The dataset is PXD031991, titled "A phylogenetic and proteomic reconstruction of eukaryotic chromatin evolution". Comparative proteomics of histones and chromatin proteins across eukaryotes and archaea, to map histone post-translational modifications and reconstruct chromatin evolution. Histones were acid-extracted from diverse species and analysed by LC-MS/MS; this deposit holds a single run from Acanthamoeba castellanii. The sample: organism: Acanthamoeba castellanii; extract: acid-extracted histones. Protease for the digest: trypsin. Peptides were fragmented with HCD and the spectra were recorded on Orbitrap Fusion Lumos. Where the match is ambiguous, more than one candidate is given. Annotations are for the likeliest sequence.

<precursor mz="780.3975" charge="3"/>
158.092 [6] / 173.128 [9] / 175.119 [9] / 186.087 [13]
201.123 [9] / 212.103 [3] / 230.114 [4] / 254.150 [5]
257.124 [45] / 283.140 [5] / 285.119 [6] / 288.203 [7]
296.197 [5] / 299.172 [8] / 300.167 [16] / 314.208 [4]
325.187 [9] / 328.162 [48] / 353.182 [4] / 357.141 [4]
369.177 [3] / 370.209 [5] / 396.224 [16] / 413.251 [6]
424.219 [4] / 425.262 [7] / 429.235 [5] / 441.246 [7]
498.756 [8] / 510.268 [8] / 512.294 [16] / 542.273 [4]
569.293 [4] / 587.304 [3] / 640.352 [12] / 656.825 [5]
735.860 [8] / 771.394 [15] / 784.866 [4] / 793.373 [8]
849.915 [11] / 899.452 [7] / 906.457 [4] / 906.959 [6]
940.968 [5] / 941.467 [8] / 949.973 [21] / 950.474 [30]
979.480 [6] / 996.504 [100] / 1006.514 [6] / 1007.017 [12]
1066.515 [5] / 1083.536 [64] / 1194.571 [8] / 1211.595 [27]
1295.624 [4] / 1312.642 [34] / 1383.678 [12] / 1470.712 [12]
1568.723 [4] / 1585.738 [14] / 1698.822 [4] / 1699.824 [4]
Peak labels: 158.092 y1-NH3, 173.128 internal IS-CO, 175.119 y1, 186.087 internal AN, 201.123 internal IS, 212.103 internal TQ-H2O, 230.114 internal TQ, 257.124 b3, 288.203 y2, 296.197 internal ISL-H2O, 299.172 internal NAI, 300.167 a4, 314.208 internal ISL, 328.162 b4, 370.209 internal ANAI, 413.251 a5, 424.219 b5-NH3, 425.262 y3, 429.235 internal SLLD, 441.246 b5, 498.756 y8^2, 510.268 b6-H2O, 512.294 y4, 542.273 y9^2, 640.352 y5, 656.825 y11^2, 735.860 y13^2, 771.394 y6, 784.866 y14-NH3^2, 793.373 y14^2, 849.915 y15^2, 899.452 y7, 906.457 y16^2, 906.959 y16^2 iso1, 940.968 y17-H2O^2, 941.467 y17-NH3^2, 949.973 y17^2, 950.474 y17^2 iso1, 979.480 y8-NH3, 996.504 y8, 1006.514 y18^2, 1007.017 y18^2 iso1, 1066.515 y9-NH3, 1083.536 y9, 1194.571 y10-NH3, 1211.595 y10, 1295.624 y11-NH3, 1312.642 y11, 1383.678 y12, 1470.712 y13, 1568.723 y14-NH3, 1585.738 y14, 1698.822 y15, 1699.824 b17
Sequences that fit:
- AANAISLLDSATQSPQMQSHIR, confident
Mods: none
Chemical formula: C97H163N31O34S
Calculated mass: 2338.1699 Da
Precursor mass error: +0.3 ppm
Intensity explained: 92%
Protein: UPF0147 protein NVIE_006610 (NVIE_006610, A0A060HMR4)
Residues: 63-84
Precursor neutral mass: 2338.171 Da
Order not fixed by the main ion series: A1-N3